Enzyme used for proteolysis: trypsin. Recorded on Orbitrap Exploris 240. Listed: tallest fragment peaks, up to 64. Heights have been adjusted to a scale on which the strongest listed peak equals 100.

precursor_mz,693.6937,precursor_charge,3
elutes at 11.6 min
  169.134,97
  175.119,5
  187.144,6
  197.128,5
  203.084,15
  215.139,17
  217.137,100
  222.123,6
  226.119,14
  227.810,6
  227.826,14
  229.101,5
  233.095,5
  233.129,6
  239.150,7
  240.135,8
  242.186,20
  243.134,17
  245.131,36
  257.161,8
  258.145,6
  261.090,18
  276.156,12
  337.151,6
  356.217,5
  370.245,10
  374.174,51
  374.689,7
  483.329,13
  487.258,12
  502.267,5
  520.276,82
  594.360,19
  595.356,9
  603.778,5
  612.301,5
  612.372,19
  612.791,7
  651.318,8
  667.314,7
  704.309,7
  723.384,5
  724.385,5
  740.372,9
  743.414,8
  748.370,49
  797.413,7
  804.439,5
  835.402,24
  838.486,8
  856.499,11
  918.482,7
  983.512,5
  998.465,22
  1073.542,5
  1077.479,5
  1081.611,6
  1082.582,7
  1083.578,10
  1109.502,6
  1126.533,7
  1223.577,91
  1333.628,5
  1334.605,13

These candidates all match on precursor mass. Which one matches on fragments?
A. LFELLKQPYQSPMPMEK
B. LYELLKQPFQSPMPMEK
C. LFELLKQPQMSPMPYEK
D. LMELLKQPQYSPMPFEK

Candidate D, LMELLKQPQYSPMPFEK. Matches among the b and y ions: 2 for A, 2 for B, 3 for C and 16 for D.

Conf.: 99%
Fragment annotation:
int EL-CO 215.139
a2 217.137
int QP 226.119
int PM 229.101
int ME-CO 233.095
int LK 242.186
int EL 243.134
b2 245.131
int KQ 257.161
y2-H2O 258.145
int ME 261.090
y2 276.156
int ELL 356.217
int LKQ 370.245
b3 374.174
y6 2+ 374.689
int LLKQ 483.329
b4 487.258
y4-H2O 502.267
y4 520.276
y10-NH3 2+ 603.778
y10 2+ 612.301
y5 651.318
y11-H2O 2+ 667.314
int PQYSPM 704.309
y12 2+ 740.372
y6 748.370
y7 835.402
b7-H2O 838.486
b7 856.499
y8 998.465
b9 1081.611
y9-NH3 1109.502
y9 1126.533
y10 1223.577
y11-H2O 1333.628
y11-NH3 1334.605